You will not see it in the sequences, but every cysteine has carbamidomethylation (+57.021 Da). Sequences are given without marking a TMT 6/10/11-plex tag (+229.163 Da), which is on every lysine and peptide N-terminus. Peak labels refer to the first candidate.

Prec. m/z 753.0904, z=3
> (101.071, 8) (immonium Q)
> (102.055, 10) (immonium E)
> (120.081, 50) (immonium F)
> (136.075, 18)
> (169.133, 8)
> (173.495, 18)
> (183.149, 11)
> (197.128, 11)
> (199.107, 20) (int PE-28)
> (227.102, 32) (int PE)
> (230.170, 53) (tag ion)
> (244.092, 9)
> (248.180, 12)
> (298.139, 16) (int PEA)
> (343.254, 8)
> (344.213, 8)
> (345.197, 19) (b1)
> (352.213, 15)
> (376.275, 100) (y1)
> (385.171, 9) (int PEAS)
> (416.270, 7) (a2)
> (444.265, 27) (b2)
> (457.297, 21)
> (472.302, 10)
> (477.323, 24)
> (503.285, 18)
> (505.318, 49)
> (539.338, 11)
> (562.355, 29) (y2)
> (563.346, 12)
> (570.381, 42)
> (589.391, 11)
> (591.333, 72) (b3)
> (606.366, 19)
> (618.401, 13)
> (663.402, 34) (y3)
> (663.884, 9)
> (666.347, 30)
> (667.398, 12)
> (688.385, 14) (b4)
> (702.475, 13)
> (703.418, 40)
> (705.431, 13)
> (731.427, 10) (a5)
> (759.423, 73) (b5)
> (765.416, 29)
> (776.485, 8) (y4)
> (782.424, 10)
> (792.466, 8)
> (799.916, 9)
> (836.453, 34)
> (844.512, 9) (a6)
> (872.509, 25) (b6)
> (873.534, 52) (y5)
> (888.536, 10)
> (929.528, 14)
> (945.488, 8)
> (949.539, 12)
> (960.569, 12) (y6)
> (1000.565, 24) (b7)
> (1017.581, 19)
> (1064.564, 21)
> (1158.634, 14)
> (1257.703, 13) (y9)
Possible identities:
* DVFPALQPEASPLTWK | 99%
Modified residues: only the fixed ones; Chemical formula: C101[13C]8H167N21[15N]2O28; Monoisotopic mass: 2256.2560 Da; Bond coverage: 13 of 15; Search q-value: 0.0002; Stretches of unproven order: P8-A10

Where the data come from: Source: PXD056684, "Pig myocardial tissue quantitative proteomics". Sampled organism(s): Sus scrofa domesticus. Sample conditions: strain: Large White; material: myocardial tissue. The enzyme used for digestion was trypsin. Acquisition: HCD on Orbitrap Fusion.